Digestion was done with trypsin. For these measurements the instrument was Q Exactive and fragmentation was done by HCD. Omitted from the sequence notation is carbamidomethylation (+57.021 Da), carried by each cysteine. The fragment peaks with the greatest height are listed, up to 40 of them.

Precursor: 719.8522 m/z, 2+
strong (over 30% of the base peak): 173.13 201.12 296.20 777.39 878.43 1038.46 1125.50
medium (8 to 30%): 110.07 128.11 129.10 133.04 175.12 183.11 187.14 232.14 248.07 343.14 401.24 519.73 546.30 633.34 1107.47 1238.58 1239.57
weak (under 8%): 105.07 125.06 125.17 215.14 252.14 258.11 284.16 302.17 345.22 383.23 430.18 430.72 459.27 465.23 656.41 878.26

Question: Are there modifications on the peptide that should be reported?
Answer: None to report.

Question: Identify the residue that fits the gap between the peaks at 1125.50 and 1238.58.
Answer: The residue matching the gap of 113.08 is leucine or isoleucine (L/I), residue mass 113.08.

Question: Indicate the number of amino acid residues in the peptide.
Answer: A total of 14 residues.

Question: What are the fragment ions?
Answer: 133.04 = imm(C(cam)); 173.13 = a2; 175.12 = y1; 183.11 = b2-H2O; 187.14 = TI-CO internal; 201.12 = b2; 215.14 = TI internal; 232.14 = y2; 248.07 = SC internal; 284.16 = TIS-H2O internal; 296.20 = b3-H2O; 302.17 = TIS internal; 345.22 = y3; 383.23 = b4-H2O; 401.24 = b4; 430.72 = y9-H2O++; 459.27 = y4; 519.73 = y10++; 546.30 = y5; 633.34 = y6; 777.39 = y8; 878.43 = y9; 1038.46 = y10; 1125.50 = y11; 1238.58 = y12

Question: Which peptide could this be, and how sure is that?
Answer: VTISCTGSSSNIGR
Match confidence: confident, 99%

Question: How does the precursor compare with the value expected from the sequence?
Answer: The theoretical value, m/z 719.8514, yields a relative error of +1.1 ppm.

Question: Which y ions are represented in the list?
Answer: y1, y2, y3, y4, y5, y6, y8, y9, y10, y11 and y12.